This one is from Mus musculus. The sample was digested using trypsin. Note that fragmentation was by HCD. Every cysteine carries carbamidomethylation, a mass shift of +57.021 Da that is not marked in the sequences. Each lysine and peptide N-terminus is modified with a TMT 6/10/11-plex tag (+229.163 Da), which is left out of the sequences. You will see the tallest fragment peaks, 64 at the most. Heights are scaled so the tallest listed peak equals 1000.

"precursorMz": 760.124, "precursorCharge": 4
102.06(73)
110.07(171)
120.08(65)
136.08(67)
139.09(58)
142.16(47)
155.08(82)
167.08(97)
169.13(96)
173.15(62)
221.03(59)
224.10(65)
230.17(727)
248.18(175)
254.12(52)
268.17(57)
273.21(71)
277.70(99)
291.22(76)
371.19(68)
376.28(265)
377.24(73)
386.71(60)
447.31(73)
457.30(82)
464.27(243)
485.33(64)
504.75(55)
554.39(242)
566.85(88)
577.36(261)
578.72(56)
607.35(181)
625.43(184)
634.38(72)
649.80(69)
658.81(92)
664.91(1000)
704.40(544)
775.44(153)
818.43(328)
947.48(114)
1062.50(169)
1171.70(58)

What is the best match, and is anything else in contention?
FSIGS[Phospho]DEDDS[Phospho]PGLPVKAPCAK [0.99]

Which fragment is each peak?
y8 2+ = 664.91, whole tag = 230.17, y4 = 704.40, b6-H3PO4 = 818.43, y1 = 376.28, b3 = 577.36, b2 = 464.27, internal-PVK = 554.39, internal-PVKA = 625.43, y3 = 607.35, b8-H3PO4 = 1062.50, y5 = 775.44, y6 2+ = 566.85, internal-PG = 155.08, b1 = 377.24, y2 = 447.31, Imm-E = 102.06, b4 = 634.38, Imm-F = 120.08, internal-PGL = 268.17

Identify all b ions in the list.
b1, b2, b3 and b4.

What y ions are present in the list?
y1, y2, y3, y4, y5, y6 and y8.

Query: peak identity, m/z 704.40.
The ion y4 accounts for m/z 704.40: the last 4 residues (PCAK), charge 1+.

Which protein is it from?
Anion exchange protein 3 (Slc4a3, P16283), residues 166 to 186.